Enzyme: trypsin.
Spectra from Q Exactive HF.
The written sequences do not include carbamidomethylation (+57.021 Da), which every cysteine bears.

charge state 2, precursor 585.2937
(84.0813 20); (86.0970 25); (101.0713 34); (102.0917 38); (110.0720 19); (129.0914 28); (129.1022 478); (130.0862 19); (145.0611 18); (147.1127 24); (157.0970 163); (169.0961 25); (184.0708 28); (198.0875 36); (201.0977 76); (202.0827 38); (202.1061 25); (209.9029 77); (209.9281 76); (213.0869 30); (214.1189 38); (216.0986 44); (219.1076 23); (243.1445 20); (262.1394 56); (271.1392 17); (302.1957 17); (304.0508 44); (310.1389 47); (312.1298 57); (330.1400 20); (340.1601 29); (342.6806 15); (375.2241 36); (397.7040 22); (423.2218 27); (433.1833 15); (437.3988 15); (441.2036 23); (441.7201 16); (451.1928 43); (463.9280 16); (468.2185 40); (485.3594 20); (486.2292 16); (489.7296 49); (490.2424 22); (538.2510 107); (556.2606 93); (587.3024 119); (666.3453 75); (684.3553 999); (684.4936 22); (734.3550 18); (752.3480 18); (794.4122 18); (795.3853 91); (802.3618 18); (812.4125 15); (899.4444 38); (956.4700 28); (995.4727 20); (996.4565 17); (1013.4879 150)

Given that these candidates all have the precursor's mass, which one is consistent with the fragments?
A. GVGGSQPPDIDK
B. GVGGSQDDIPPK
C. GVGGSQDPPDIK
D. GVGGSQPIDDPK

A

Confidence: 99%
Fragment matches: 684.3553 y6 | 129.1022 a2 | 157.0970 b2 | 1013.4879 y10 | 587.3024 y5 | 538.2510 internal PPDID | 795.3853 y7-NH3 | 666.3453 y6-H2O | 262.1394 y2 | 310.1389 internal PPD | 216.0986 internal SQ | 468.2185 b6-H2O | 899.4444 y8 | 214.1189 b3 | 202.0827 internal GGS | 198.0875 internal SQ-H2O | 375.2241 y3 | 101.0713 immonium Q | 213.0869 internal PD | 340.1601 b5-H2O | 184.0708 internal GGS-H2O | 956.4700 y9 | 423.2218 internal PPDI | 86.0970 immonium L/I | 147.1127 y1 | 397.7040 y7-H2O++ | 84.0813 immonium K-NH3 | 330.1400 internal GGSQ | 243.1445 a4 | 995.4727 y10-H2O | 130.0862 y1-NH3 | 145.0611 internal GS | 271.1392 b4 | 996.4565 y10-NH3 | 486.2292 b6 | 342.6806 y6++ | 812.4125 y7